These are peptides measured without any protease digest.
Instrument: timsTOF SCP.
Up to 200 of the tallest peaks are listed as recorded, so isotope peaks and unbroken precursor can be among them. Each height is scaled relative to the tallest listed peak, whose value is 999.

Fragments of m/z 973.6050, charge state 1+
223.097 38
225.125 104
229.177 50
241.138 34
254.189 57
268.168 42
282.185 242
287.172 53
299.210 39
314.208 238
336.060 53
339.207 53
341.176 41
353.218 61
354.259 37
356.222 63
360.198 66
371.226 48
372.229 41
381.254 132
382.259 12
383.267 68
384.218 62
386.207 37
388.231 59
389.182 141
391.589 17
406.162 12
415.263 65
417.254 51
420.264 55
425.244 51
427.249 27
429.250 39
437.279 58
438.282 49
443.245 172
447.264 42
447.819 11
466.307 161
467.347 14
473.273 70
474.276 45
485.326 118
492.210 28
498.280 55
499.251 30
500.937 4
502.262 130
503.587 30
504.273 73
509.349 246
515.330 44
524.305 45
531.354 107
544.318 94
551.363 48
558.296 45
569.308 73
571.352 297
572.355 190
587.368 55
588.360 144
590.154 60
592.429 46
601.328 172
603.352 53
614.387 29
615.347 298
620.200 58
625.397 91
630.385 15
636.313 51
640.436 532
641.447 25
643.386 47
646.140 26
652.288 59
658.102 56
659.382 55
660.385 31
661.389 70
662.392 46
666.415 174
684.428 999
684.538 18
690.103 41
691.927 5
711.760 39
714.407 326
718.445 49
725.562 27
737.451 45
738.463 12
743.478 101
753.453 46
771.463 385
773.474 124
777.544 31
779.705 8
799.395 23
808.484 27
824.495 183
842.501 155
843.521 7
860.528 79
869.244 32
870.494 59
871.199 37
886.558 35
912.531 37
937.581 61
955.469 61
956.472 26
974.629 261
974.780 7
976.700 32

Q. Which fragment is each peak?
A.
| m/z | ion |
|---|---|
| 314.208 | b3 |
| 353.218 | int(LEK-18) |
| 356.222 | int(LLE) |
| 371.226 | int(LEK) |
| 425.244 | b4-18 |
| 443.245 | b4 |
| 531.354 | y5 |
| 571.352 | b5 |
| 572.355 | b5 isotope |
| 643.386 | y6-17 |
| 666.415 | b6-18 |
| 684.428 | b6 |
| 743.478 | a7 |
| 753.453 | b7-18 |
| 771.463 | b7 |
| 773.474 | y7 |
| 824.495 | b8-18 |
| 842.501 | b8 |
| 886.558 | y8 |

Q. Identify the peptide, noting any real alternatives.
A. SLLEKLSAL
Confidence: 0.85
Could also be: IKETVLSAL (0.15)
More than one sequence is compatible with the scan.

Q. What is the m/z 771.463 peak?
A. That peak, m/z 771.463, is b7: the first 7 residues (SLLEKLS), charge 1+.

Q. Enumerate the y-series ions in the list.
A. y5, y7 and y8.

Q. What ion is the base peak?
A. m/z 684.428 represents b6, namely the first 6 residues (SLLEKL), charge 1+.

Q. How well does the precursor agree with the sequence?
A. Using the theoretical m/z of 973.5928, one obtains an error of +12.5 ppm.